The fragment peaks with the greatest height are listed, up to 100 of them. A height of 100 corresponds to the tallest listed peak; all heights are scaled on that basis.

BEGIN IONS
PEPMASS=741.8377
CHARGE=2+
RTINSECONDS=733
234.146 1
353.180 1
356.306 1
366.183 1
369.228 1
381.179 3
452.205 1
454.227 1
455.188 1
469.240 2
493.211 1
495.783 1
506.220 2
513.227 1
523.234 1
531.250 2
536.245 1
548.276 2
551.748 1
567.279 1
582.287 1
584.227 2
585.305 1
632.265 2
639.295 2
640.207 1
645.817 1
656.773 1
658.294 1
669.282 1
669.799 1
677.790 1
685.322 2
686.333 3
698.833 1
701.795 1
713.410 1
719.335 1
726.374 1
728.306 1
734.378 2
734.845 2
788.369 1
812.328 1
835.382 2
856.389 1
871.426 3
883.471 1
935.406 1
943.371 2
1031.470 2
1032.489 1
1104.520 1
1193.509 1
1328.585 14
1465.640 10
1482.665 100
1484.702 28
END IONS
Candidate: PGPEAC[Carbamidomethyl]SVHQEGSK
Confidence: confident
Elemental formula: C60H95N19O23S
Monoisotopic mass: 1481.6569 Da
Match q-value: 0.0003
From protein: LIM domain and actin-binding protein 1 (Lima1, Q9ERG0)
Fragment ions: 1482.665 = precursor+ | 1328.585 = y12+ | 871.426 = y8+ | 381.179 = b4+ | 1031.470 = y9+ | 548.276 = y5+ | 531.250 = y5-NH3+ | 685.322 = y6+ | 551.748 = y10++ | 523.234 = b10-H2O++ | 234.146 = y2+ | 935.406 = b9+ | 353.180 = a4+ | 452.205 = b5+

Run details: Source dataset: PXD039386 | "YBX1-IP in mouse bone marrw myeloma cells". Species of origin: Mus musculus. Sample details: material: bone marrow myeloma cells; treatment: immunoprecipitation with anti-YBX1 antibody; extract: YBX1 immunoprecipitate, in-gel trypsin digest. The proteins had been digested by trypsin. Peptides were fragmented with CID and the spectra were recorded on Q Exactive HF.